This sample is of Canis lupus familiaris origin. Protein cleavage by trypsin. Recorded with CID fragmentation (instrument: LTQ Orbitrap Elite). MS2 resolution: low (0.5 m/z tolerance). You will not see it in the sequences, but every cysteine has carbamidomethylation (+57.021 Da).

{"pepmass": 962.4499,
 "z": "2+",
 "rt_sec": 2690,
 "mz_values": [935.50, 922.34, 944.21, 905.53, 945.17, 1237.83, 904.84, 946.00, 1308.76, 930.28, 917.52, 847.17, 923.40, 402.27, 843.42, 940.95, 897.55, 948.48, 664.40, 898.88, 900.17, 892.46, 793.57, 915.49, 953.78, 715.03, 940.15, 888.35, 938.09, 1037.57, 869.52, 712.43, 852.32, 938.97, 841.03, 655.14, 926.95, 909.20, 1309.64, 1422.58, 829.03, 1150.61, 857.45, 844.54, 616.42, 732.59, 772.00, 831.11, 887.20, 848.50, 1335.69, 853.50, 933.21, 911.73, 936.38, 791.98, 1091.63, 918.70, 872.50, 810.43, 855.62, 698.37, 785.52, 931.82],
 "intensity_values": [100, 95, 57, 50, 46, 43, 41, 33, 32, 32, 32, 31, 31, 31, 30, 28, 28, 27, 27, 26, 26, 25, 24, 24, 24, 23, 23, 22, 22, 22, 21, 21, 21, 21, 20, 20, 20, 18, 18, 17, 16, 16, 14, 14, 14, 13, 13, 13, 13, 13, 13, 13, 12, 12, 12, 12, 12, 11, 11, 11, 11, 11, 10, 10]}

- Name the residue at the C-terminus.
  K = lysine.

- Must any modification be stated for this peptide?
  No.

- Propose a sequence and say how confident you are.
  #1 DVQGTDASLDEEFDRVK, 99%

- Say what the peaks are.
  402.27 -> y3; 616.42 -> b6; 655.14 -> y11(2+); 664.40 -> y5; 712.43 -> y12(2+); 793.57 -> y6; 855.62 -> y15(2+); 869.52 -> b9-18; 904.84 -> y16(2+); 922.34 -> y7; 923.40 -> y7 M+1; 953.78 -> p-18(2+); 1037.57 -> y8; 1150.61 -> y9; 1237.83 -> y10; 1308.76 -> y11; 1309.64 -> y11 M+1

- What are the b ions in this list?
  b6.

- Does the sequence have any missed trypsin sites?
  Yes: after R15 (1 in all).

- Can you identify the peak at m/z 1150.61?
  It is y9 at m/z 1150.61: the last 9 residues (LDEEFDRVK), charge 1+.